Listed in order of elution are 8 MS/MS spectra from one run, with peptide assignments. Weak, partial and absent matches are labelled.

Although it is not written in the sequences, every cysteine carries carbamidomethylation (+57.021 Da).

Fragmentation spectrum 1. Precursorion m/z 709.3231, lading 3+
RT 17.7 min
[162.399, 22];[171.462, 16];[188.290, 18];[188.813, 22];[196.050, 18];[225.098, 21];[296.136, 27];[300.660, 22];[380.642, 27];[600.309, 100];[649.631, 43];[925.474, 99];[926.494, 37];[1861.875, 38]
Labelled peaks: {"y5": 600.309, "y5++": 300.660, "y8 +PVE": 925.474, "b2 +SH": 225.098, "b3 +A": 296.136}
Rank 1: SHAAVCTACQNPVEPEAQR picked at isotope +1, probability 60%
Precursor neutral mass: 2124.947 Da (M+1 peak)

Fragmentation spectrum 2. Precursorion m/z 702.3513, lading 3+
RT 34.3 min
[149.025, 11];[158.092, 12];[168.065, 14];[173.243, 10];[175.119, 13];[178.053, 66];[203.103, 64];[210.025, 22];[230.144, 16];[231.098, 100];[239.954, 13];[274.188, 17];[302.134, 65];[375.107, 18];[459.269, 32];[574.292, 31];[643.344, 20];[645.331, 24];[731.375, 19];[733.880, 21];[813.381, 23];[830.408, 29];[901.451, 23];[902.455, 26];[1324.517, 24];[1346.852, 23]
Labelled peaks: {"y1 +R": 175.119, "y4 +VQG": 459.269, "y5 +D": 574.292, "y6 +A": 645.331, "y8 +QG": 830.408, "y9 +A": 901.451, "b2 +TE": 231.098, "b3 +A": 302.134, "y1-NH3": 158.092, "y8-NH3": 813.381, "a2": 203.103, "y9 iso1": 902.455}
Rank 1: TEAIADKMLTEAQGADVQGR picked at isotope +1, probability 90%
Bond coverage: 8 of 19
Precursor neutral mass: 2104.032 Da (M+1 peak)

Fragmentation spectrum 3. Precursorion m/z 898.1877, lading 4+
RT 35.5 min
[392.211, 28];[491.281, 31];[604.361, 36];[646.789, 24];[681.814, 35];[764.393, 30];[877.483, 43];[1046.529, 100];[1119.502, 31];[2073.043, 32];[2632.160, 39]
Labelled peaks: {"y4": 392.211, "y5 +V": 491.281, "y6 +I": 604.361, "y7 +C": 764.393, "y8 +L": 877.483}
Rank 1: NLDKKATDDESNELGCLHQNSITQLCIVSGTK picked at isotope +1, probability 55%
Precursor neutral mass: 3588.722 Da (M+1 peak)

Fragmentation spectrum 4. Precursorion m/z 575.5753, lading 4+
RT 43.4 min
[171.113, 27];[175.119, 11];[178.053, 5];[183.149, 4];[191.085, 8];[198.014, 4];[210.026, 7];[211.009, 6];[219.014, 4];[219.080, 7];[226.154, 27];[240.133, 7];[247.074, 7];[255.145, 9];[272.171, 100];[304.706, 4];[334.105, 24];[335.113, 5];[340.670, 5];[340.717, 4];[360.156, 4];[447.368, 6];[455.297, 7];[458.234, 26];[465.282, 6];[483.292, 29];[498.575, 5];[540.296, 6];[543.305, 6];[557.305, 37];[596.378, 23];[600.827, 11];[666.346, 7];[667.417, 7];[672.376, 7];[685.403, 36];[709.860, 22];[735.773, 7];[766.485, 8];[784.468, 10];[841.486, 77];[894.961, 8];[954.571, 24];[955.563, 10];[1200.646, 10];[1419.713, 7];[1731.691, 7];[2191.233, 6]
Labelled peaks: {"y1 +R": 175.119, "y2 +P": 272.171, "y4 +GE": 458.234, "y5 +V": 557.305, "y6 +K": 685.403, "y7 +V": 784.468, "y8 +G": 841.486, "y9 +L": 954.571, "y10++ +M": 543.305, "y11 +D": 1200.646, "y11++": 600.827, "y12++ +M": 666.346, "y13++ +S": 709.860, "y17++": 894.961, "b2 +VA": 171.113, "b7": 667.417, "b8 +V": 766.485, "y2-NH3": 255.145, "internal SM-CO": 191.085, "internal SM": 219.080, "internal PK": 226.154, "internal MD": 247.074, "internal SMD": 334.105, "internal PKGTV": 483.292, "internal PKGTVL": 596.378}
Rank 1: VAIPKGTVLSMDMLGVKVGEPR picked at isotope +2, probability 99%
Bond coverage: 16 of 21
Precursor neutral mass: 2298.272 Da (M+2 peak)

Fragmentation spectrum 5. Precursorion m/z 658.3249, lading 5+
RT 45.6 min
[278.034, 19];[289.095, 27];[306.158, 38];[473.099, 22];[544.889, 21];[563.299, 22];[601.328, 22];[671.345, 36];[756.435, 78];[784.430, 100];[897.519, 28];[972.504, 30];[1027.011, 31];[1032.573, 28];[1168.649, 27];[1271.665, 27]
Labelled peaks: {"y2 +MR": 306.158, "y4 +KE": 563.299, "y9": 1168.649, "b7": 671.345, "b8 +I": 784.430, "b9 +L": 897.519, "y16-NH3++": 1027.011, "a8": 756.435, "internal CQ": 289.095}
Rank 1: TALRDGGILCCQGECQWLHLELIKEMR picked at isotope +1, probability 60%
Precursor neutral mass: 3286.588 Da (M+1 peak)

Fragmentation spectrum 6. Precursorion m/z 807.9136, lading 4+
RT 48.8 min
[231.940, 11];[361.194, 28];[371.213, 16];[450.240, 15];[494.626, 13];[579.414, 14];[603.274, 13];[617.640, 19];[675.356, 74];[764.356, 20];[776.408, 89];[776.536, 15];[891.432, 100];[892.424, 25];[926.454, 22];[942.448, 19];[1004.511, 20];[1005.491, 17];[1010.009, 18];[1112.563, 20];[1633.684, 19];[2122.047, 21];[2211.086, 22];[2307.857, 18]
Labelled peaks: {"y3 +FQR": 450.240, "y5 +PQ": 675.356, "y6 +T": 776.408, "y7 +D": 891.432, "y8 +I": 1004.511, "b3 +VFN": 361.194, "b13++": 764.356, "b16+++ +PLL": 617.640, "b24+++": 926.454, "b10-H2O": 1112.563}
Rank 1: VFNDPIHGHIEMHPLLVCIIDTPQFQR picked at isotope +2, probability 90%
Bond coverage: 8 of 26
Precursor neutral mass: 3227.625 Da (M+2 peak)

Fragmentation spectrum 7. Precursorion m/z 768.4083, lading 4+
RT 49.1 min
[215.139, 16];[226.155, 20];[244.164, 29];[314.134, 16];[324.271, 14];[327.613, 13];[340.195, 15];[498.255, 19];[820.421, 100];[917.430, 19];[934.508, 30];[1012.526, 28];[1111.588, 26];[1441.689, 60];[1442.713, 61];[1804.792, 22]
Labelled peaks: {"y2 +PK": 244.164, "y8": 820.421, "b8": 1012.526, "b9 +V": 1111.588, "b12 +SQD": 1441.689, "y2-H2O": 226.155, "b8-NH3++": 498.255}
Rank 1: AYLRDFVFVSQDPKDQLLLGPTYGTPK picked at isotope +2, probability 60%
Precursor neutral mass: 3069.604 Da (M+2 peak)

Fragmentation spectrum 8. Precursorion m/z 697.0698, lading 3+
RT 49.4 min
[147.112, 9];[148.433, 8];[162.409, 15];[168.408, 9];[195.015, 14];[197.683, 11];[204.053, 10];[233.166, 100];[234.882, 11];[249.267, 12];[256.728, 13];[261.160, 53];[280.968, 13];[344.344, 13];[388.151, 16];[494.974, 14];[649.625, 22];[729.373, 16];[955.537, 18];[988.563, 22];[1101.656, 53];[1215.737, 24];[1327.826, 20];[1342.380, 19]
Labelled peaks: {"y1 +K": 147.112, "y9": 988.563, "y10 +L": 1101.656, "y12 +II": 1327.826, "b2 +LF": 261.160, "a2": 233.166}
Rank 1: LFLGSNEIILADESVKVIK picked at isotope +1, probability 90%
Bond coverage: 5 of 18
Precursor neutral mass: 2088.188 Da (M+1 peak)

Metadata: The sample analysed here came from Salmo salar. The study tested how diets with graded levels of black soldier fly larvae meal or paste, replacing part of the protein of a fishmeal and plant protein control diet, affect gut health, immune response and the skin mucus proteome of pre-smolt Atlantic salmon. Seven diets (two controls, three larvae meal levels, two larvae paste levels) were fed to triplicate tanks for seven weeks, and skin mucus from three fish per diet was analysed by label-free proteomics. The sample: material: skin mucus; time: 7 weeks of feeding. The digest was prepared with trypsin. Mass spectrometer Q Exactive, fragmentation HCD.